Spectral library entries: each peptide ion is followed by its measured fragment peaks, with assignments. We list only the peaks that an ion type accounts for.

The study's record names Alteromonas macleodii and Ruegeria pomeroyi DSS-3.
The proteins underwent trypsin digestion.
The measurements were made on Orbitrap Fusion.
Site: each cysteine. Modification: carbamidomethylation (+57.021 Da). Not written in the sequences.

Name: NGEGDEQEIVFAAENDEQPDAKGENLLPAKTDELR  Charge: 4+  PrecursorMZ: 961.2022
172.071 17 b2
175.119 14 y1
240.097 9 EQ-H2O internal
258.109 9 EQ internal
284.087 8 b3-NH3
288.202 17 y2
301.113 18 b3
341.108 7 b4-NH3
359.118 7 END internal
417.246 12 y3
430.156 6 GDEQ internal
465.256 28 y8²⁺
473.160 6 b5
633.318 11 y5
761.416 9 y6
832.457 7 y7
842.277 8 b8-NH3
859.302 10 b8
924.443 8 y25³⁺
925.472 7 y17-NH3²⁺
929.504 100 y8
933.999 39 y17²⁺
955.361 9 b9-NH3
972.375 9 b9
989.514 10 y18-NH3²⁺
1042.586 13 y9
1062.548 7 y19²⁺
1071.444 6 b10
1120.074 7 y20²⁺
1177.083 9 y21²⁺
1177.588 19 y21²⁺ M+1
1241.610 6 y22²⁺
1242.113 15 y22²⁺ M+1
1277.131 13 y23²⁺
1312.643 12 y24²⁺
1386.173 10 y25²⁺
1386.678 21 y25²⁺ M+1
1435.728 11 y26²⁺
1455.772 11 y13
1866.981 6 y17
Probability: 0.99